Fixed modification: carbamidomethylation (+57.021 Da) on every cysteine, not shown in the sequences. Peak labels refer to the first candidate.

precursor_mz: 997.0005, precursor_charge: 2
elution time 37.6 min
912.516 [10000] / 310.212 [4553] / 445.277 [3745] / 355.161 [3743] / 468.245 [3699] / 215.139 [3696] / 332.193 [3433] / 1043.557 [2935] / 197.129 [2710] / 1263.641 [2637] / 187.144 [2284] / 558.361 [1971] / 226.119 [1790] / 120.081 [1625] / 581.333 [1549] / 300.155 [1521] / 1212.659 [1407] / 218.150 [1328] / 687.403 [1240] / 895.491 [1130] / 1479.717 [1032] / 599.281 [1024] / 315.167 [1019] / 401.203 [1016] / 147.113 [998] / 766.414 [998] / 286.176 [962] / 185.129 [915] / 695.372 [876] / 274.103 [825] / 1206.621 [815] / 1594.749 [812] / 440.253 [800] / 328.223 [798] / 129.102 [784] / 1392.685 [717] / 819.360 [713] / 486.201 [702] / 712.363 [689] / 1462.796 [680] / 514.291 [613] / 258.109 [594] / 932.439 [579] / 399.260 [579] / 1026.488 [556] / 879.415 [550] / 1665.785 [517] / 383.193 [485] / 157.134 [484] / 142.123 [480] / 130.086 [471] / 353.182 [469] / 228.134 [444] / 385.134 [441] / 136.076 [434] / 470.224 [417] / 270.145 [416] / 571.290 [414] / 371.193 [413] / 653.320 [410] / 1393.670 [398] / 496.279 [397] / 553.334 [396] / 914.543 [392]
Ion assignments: 147.113 [y1 +K], 218.150 [y2 +A], 332.193 [y3 +N], 445.277 [y4 +I], 558.361 [y5 +I], 687.403 [y6 +E], 912.516 [y8 +PQ], 1043.557 [y9 +M], 1206.621 [y10 +Y], 1263.641 [y11 +G], 1392.685 [y12 +E], 1479.717 [y13 +S], 1594.749 [y14 +D], 1665.785 [y15 +A], 215.139 [b2 +LT], 328.223 [b3 +L], 399.260 [b4 +A], 514.291 [b5 +D], 129.102 [y1-H2O], 130.086 [y1-NH3], 315.167 [y3-NH3], 895.491 [y8-NH3], 197.129 [b2-H2O], 310.212 [b3-H2O], 496.279 [b5-H2O], 932.439 [b9-H2O], 187.144 [a2], 157.134 [int(LA-CO)], 185.129 [int(LA)], 226.119 [int(PQ)], 228.134 [int(IN)], 258.109 [int(QE)], 274.103 [int(ADS)], 286.176 [int(TLA)], 300.155 [int(LAD)], 353.182 [int(QEI-H2O)], 355.161 [int(PQE)], 371.193 [int(QEI)], 401.203 [int(TLAD)], 468.245 [int(PQEI)], 486.201 [int(MPQE)], 581.333 [int(PQEII)], 695.372 [int(PQEIIN)], 136.076 [Y immonium]
Match: LTLADSEGYMPQEIINAK 99%
Mods: none | Error: -0.5 ppm | Bond coverage: 15 of 17

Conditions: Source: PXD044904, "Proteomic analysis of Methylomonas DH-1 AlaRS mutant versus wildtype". Sample: Methylomonas sp. Sample details: strain: DH-1; material: cells; medium: nitrate mineral salts medium with 20% methane. The peptides come from proteins digested with trypsin. Recorded with HCD fragmentation (instrument: Q Exactive Plus).